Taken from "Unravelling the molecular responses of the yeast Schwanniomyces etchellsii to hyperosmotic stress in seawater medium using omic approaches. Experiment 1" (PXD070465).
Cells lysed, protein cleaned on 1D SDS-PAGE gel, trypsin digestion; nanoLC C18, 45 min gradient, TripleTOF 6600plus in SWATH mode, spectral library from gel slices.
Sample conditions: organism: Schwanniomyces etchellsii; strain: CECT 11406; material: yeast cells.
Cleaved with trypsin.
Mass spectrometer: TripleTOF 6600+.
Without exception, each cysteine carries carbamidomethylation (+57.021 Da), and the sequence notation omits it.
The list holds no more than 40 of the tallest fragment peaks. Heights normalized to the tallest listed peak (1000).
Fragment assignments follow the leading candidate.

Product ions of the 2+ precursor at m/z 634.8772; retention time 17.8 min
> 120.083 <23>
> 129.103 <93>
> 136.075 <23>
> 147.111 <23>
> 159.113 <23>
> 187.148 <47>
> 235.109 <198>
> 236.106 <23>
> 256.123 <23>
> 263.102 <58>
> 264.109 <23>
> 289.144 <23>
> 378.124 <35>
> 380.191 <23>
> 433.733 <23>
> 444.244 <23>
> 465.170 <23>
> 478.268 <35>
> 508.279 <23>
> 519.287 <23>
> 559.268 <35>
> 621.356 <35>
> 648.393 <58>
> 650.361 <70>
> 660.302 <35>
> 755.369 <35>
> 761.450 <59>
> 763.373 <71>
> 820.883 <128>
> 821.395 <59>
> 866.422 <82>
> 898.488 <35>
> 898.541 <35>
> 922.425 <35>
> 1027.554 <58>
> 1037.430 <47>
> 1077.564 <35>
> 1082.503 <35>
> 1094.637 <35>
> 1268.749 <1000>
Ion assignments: 120.083: F immonium, 508.279: b4, 648.393: y6, 898.541: y8, 1027.554: y9, 1094.637: b10, 1268.749: precursor
Top candidate: KLEHLGVFLGR
Reliability: 0.90
Close rivals: none
Molecular formula: C59H97N17O14 | Calculated monoisotopic mass: 1267.7401 Da | Mass error: -0.2 ppm | Intensity explained: 44% | Bonds covered: 5 of 10